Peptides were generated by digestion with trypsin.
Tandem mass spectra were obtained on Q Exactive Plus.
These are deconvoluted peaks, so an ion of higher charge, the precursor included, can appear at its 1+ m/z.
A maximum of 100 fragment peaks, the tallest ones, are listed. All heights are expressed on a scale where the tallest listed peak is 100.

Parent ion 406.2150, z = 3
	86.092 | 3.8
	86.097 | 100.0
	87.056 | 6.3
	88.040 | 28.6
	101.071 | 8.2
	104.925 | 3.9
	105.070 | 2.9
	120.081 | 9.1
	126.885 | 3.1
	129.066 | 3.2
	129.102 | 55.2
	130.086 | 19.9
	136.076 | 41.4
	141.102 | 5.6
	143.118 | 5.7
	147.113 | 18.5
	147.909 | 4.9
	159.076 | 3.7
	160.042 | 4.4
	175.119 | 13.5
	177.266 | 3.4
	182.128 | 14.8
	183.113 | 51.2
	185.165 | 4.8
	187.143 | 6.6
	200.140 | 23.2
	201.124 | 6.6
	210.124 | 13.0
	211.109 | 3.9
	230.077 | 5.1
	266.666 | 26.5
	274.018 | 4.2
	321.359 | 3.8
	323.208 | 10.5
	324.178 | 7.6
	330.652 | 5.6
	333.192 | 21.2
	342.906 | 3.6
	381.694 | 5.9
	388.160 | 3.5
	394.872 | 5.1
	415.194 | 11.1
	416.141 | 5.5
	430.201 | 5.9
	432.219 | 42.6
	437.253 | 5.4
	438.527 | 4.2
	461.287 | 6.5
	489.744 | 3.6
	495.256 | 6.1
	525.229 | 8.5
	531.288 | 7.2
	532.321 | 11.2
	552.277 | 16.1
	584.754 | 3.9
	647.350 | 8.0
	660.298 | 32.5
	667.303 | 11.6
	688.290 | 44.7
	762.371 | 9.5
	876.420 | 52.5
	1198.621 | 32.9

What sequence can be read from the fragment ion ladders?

The precursor ion at m/z 406.2150 carries charge 3+, so its neutral mass is 1215.623 Da.

y series | from C-terminus | start H2O + H+ (19.018):
y1 147.113: +128.095 = K
y2 333.192: +186.079 = W
y3 461.287: +128.095 = K
y4 532.321: +71.034 = A
y5 647.350: +115.029 = D
y6 762.371: +115.021 = D
y7 876.420: +114.049 = N
Subtract the last y ion from the whole peptide (MH+): 340.21 = a stretch that the mass alone does not identify

Sequence with mass gaps: [340.21 Da]NDDAKWK.

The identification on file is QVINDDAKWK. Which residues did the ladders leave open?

The gap of 340.21 is QVI, calculated 340.211.
Total: 1215.625 Da calculated, 1215.623 Da from the precursor.

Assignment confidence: firm
Assigned peaks:
86.097	Imm-L/I
87.056	Imm-N
88.040	Imm-D
101.071	a1+
129.102	y1-H2O+
130.086	y1-NH3+
147.113	y1+
200.140	a2+
210.124	b2-H2O+
211.109	b2-NH3+
230.077	int. ND
266.666	y4++
323.208	b3-H2O+
324.178	y5++
333.192	y2+
381.694	y6++
416.141	int. NDDA
430.201	y7-NH3++
437.253	b4-H2O+
461.287	y3+
495.256	y8++
532.321	y4+
552.277	b5-H2O+
647.350	y5+
667.303	b6-H2O+
762.371	y6+
876.420	y7+